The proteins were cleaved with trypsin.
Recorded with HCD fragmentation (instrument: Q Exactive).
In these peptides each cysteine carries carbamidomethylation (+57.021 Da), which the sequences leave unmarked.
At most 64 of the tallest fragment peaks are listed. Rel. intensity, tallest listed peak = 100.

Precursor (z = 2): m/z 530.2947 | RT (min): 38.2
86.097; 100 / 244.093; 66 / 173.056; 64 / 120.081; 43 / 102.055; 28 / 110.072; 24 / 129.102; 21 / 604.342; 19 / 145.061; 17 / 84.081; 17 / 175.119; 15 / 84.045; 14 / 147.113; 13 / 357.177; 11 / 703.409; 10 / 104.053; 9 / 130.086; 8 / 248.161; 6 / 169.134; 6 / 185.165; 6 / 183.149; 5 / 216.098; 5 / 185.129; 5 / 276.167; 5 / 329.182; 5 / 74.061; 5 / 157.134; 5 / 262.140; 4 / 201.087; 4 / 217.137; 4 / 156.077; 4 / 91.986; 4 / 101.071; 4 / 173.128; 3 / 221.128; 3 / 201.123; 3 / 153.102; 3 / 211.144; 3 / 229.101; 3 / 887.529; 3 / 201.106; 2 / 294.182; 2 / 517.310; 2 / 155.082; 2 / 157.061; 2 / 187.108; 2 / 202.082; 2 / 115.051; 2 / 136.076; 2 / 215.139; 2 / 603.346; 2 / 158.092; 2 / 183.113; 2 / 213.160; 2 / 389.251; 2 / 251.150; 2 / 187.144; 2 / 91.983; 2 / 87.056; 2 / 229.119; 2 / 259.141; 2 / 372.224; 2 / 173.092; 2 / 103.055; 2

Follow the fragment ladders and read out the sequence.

Precursor record: m/z 530.2947 | charge 2+ | neutral mass 1058.575 Da.

The y ions, taken from the C-terminus, build up from water plus a proton (19.018):
y1 175.119: +156.101 = R
y2 276.167: +101.048 = T
y3 389.251: +113.084 = L/I
y4 517.310: +128.059 = Q
y5 604.342: +87.032 = S
y6 703.409: +99.067 = V
y8 887.529: +184.120 = possibly A + L/I
Remaining mass between the last y ion and MH+: 172.05 = possibly D + G

b ions read from the N-terminal end; the starting point is a proton (1.007):
b 173.056: +172.049 = possibly D + G
b 244.093: +71.037 = A
b 357.177: +113.084 = L/I

Together the steps give [172.049]ALVSQLTR, with each open stretch written as its mass. L = Leu or Ile.

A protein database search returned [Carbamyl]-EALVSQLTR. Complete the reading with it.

Gap 172.049 -> [Carbamyl]-E (172.048)
Calculated mass 1058.572 Da; observed 1058.575 Da.

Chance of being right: 0.90
Annotated peaks:
175.12 → y1
276.17 → y2
389.25 → y3
517.31 → y4
604.34 → y5
703.41 → y6
887.53 → y8
173.06 → b1
244.09 → b2
357.18 → b3
158.09 → y1-NH3
259.14 → y2-NH3
372.22 → y3-NH3
145.06 → a1
216.10 → a2
329.18 → a3
157.13 → internal AL-CO
185.13 → internal AL
185.17 → internal LV-CO
187.11 → internal VS
187.14 → internal LT-CO
213.16 → internal LV
215.14 → internal LT
74.06 → imm. T
84.05 → imm. E-H2O
86.10 → imm. L/I
101.07 → imm. Q
102.06 → imm. E